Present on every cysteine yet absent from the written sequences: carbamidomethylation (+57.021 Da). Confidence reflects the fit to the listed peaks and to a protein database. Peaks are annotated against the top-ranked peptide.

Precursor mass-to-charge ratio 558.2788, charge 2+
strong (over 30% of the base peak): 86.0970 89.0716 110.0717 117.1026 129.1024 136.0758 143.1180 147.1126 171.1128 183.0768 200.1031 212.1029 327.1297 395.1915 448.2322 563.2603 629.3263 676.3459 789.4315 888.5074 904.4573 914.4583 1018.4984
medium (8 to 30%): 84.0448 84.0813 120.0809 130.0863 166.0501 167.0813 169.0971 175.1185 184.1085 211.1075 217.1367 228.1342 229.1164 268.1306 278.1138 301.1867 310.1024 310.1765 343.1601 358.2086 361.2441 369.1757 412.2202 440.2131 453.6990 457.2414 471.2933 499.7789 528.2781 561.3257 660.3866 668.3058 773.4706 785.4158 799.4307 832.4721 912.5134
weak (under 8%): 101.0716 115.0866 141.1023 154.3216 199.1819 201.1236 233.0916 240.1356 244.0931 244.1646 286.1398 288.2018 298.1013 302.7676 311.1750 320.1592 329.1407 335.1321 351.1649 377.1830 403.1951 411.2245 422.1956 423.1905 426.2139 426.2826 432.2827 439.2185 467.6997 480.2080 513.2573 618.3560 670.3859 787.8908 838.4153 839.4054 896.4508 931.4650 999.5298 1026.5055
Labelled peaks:
175.1185 y1
288.2018 y2
448.2322 y3
563.2603 y4
676.3459 y5
789.4315 y6
904.4573 y7
1018.4984 y8
212.1029 b2
327.1297 b3
440.2131 b4
310.1024 b3-NH3
423.1905 b4-NH3
184.1085 a2
412.2202 a4
343.1601 internal NDL
86.0970 immonium L/I
Assignment: PNDLIDCIR
Est. probability: 0.99
Calculated mass: 1114.5441 Da; Precursor mass error: -0.9 ppm; Backbone bonds with an ion: 8 of 8; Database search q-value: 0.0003; Precursor neutral mass: 1114.543 Da; Residues the ladder does not order: none

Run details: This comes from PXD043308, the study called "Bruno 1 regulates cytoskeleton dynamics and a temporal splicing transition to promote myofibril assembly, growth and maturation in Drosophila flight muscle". The sample was obtained from Drosophila melanogaster. Sample conditions: material: flight muscle. Proteolysis: trypsin. Instrument: Q Exactive HF (fragmentation by HCD).